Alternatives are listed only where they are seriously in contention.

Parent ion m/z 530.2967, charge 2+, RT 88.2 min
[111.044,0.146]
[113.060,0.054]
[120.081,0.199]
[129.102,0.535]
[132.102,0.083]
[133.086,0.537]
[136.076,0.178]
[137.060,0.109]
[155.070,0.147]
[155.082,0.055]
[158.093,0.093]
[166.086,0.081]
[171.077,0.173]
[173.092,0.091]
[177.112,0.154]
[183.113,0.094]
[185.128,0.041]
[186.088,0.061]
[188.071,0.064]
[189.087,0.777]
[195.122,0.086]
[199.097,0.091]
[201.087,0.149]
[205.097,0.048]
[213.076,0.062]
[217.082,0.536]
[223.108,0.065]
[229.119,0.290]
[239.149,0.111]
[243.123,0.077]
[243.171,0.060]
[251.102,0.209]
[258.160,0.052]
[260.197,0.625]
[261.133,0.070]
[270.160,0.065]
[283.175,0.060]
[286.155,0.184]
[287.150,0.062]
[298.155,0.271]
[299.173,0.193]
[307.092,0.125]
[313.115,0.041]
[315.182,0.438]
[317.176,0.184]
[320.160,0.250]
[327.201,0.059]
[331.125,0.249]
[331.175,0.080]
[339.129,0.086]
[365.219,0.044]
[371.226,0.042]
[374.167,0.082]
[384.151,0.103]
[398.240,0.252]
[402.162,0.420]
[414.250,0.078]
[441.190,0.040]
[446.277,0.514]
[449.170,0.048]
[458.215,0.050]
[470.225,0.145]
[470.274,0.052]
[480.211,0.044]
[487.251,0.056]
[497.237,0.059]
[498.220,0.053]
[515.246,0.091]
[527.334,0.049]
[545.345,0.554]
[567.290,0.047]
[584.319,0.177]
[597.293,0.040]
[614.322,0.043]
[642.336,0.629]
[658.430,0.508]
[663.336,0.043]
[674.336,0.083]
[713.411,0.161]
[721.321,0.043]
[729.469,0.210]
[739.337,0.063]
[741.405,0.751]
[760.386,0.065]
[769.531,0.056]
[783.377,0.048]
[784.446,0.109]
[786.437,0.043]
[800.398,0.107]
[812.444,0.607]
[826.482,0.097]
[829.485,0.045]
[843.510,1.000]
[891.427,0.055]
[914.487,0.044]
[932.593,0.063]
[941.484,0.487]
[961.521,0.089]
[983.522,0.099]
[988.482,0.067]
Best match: SENAIVWKI (secure)
PTMs: none
Share of listed intensity explained: 40%
Bonds covered: 7 of 8
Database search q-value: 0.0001
Protein match: AP-2 complex subunit mu (AP2M1, Q96CW1)
Position in protein: 347-355
Precursor neutral mass: 1058.579 Da
Residues the ladder does not order: S1-E2
Assignments: 132.102 y1, 260.197 y2, 446.277 y3, 545.345 y4, 658.430 y5, 729.469 y6, 843.510 y7, 217.082 b2, 331.125 b3, 402.162 b4, 515.246 b5, 800.398 b7, 243.171 y2-17, 527.334 y4-18, 826.482 y7-17, 313.115 b3-18, 384.151 b4-18, 497.237 b5-18, 498.220 b5-17, 597.293 b6-17, 189.087 a2, 374.167 a4, 487.251 a5, 299.173 int. NAI, 398.240 int. NAIV, 414.250 int. VWK, 470.274 int. AIVW

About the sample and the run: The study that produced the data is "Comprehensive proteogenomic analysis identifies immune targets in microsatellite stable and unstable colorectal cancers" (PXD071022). Derived from Homo sapiens. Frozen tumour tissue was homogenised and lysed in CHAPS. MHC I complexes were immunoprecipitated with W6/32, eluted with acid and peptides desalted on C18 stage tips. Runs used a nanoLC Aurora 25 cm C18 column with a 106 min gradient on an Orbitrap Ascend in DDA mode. Conditions of this sample: material: primary tumor tissue (sigmoid colon); clinical group: colon adenocarcinoma; extract: HLA class I peptides (W6/32 immunoprecipitation). Take into account that no protease digestion was applied to these peptides. The measurements were made on Orbitrap Ascend.